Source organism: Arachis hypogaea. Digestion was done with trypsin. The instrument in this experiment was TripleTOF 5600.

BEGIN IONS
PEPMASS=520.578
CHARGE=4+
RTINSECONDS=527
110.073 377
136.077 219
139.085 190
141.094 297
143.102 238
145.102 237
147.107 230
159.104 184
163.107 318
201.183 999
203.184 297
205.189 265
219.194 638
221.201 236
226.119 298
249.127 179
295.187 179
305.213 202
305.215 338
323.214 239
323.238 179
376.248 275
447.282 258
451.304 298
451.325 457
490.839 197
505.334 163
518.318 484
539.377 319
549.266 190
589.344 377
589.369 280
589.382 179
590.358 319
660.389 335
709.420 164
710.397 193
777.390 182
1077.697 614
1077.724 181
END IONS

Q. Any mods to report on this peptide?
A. Yes, the peptide is modified: an iTRAQ 8-plex tag on the N-terminus, an iTRAQ 8-plex tag on K12 and an iTRAQ 8-plex tag on K13.

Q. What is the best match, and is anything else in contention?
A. (+304.21)-AAAAAATAVPPK(+304.21)K(+304.21)
Conf.: 99%

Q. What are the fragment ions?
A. 305.213: tag ion | 376.248: b1 | 447.282: b2 | 451.325: y1 | 490.839: y3 2+ | 518.318: b3 | 589.369: b4 | 660.389: b5 | 1077.724: y4